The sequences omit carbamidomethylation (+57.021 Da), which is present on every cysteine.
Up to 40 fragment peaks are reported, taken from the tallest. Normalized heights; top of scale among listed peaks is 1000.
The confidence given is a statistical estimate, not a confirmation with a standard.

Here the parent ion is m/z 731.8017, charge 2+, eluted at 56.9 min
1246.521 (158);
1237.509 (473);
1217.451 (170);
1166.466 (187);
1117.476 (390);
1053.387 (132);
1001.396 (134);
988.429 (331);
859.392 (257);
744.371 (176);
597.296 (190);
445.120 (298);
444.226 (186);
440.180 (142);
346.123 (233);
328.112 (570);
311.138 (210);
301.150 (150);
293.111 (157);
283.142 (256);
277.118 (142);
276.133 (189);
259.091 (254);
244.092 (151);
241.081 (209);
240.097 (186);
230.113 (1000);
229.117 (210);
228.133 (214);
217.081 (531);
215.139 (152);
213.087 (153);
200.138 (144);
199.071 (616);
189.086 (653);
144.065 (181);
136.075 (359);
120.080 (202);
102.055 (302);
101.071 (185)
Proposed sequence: DTEEEDFHVDQV, probability 99%
Modified residues: none | Monoisotopic mass: 1461.5896 Da | Explained intensity: 55% | Species: Homo sapiens | Residues the ladder does not order: D1-T2, H8-D10, Q11-V12
What each peak is: 101.071 is immonium Q, 102.055 is immonium E, 120.080 is immonium F, 189.086 is a2, 199.071 is b2-H2O, 217.081 is b2, 228.133 is y2-H2O, 229.117 is y2-NH3, 241.081 is internal-EE-H2O, 244.092 is internal-DQ, 259.091 is internal-EE, 328.112 is b3-H2O, 346.123 is b3, 597.296 is y5, 744.371 is y6, 859.392 is y7, 988.429 is y8, 1117.476 is y9, 1217.451 is b10, 1246.521 is y10

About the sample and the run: Source species: Homo sapiens. Sample conditions: material: tracheal aspirate; clinical group: intubated premature infant with lung injury. Enzymatic digestion was performed using trypsin. How were the spectra acquired? On Q Exactive, using HCD.